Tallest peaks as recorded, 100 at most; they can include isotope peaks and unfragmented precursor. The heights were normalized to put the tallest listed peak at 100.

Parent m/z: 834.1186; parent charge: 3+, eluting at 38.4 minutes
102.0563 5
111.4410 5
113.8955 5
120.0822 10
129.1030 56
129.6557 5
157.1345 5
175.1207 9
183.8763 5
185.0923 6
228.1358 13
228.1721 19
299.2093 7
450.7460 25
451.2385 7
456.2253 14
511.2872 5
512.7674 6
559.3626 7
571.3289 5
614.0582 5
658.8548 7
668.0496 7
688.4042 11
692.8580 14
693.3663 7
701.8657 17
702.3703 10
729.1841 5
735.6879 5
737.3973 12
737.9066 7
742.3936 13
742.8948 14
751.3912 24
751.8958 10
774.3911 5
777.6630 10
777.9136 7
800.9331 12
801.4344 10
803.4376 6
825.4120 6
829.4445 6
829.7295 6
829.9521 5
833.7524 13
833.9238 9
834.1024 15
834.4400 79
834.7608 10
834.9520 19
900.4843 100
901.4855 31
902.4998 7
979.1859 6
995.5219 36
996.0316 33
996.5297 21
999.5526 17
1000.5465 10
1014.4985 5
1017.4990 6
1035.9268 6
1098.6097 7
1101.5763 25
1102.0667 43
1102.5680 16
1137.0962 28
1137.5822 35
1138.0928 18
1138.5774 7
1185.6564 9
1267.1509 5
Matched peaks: imm E 102.0563, imm F 120.0822, y1 175.1207, b2 228.1721, b3 299.2093, y8^2 450.7460, b5 511.2872, y5 559.3626, y6 688.4042, b13-H2O^2 692.8580, b13^2 701.8657, b13^2 iso1 702.3703, b14-H2O^2 742.3936, b14-NH3^2 742.8948, b14^2 751.3912, b14^2 iso1 751.8958, b15^2 800.9331, b15^2 iso1 801.4344, y7 803.4376, y8 900.4843, y8 iso1 901.4855, y18^2 995.5219, y18^2 iso1 996.0316, y18^2 iso2 996.5297, y9 999.5526, y10 1098.6097, y20^2 1101.5763, y21^2 1137.0962, y11 1185.6564
Putative peptide: VKAPDPARDFFASVVPDEALLSR - confident, 99%
Modified residues: none
Formula: C113H178N30O34
Matched intensity: 50%
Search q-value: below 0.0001
Species: Acididesulfobacillus acetoxydans
Measured neutral mass: 2499.334 Da
Order taken from the database: V1-K2, P4-D5, P6-A12, A19-S22

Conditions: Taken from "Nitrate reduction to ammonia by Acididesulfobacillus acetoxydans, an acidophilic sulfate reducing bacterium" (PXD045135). Material from Acididesulfobacillus acetoxydans was analysed. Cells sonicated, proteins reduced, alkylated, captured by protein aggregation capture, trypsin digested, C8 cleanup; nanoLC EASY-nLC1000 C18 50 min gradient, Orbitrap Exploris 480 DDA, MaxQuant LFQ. Sample conditions: strain: DSM 29876; material: cells; medium: anoxic basal medium with glycerol and yeast extract; time: mid-exponential phase; treatment: sulfate as electron acceptor (20 mM sulfate). Proteolysis was carried out with trypsin. The instrument in this experiment was Orbitrap Exploris 480; ions were fragmented by HCD.